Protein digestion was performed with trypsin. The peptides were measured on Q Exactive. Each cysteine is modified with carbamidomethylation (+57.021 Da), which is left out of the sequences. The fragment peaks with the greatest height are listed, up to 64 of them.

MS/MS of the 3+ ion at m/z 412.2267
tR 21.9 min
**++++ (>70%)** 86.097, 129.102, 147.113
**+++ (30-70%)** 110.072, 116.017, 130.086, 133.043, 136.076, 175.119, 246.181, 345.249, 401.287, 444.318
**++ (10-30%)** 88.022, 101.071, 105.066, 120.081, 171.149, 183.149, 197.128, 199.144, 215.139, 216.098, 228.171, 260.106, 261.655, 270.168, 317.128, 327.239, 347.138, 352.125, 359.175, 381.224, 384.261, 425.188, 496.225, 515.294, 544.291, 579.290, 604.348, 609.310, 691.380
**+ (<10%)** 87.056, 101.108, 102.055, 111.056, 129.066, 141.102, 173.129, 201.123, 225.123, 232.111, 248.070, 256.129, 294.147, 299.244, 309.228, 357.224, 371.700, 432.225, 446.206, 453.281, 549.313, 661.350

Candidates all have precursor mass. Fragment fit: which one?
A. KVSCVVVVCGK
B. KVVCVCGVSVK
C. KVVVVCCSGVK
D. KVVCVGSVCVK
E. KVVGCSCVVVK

Option E.

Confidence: firm
Peak assignments: 147.113 (y1), 246.181 (y2), 345.249 (y3), 173.129 (y3(2+)), 444.318 (y4), 604.348 (y5), 691.380 (y6), 228.171 (b2), 327.239 (b3), 384.261 (b4), 544.291 (b5), 129.102 (y1-H2O), 130.086 (y1-NH3), 446.206 (y8-NH3(2+)), 309.228 (b3-H2O), 101.108 (a1), 299.244 (a3), 317.128 (int VGC), 347.138 (int SCV), 359.175 (int CVV), 133.043 (C(cam) immonium)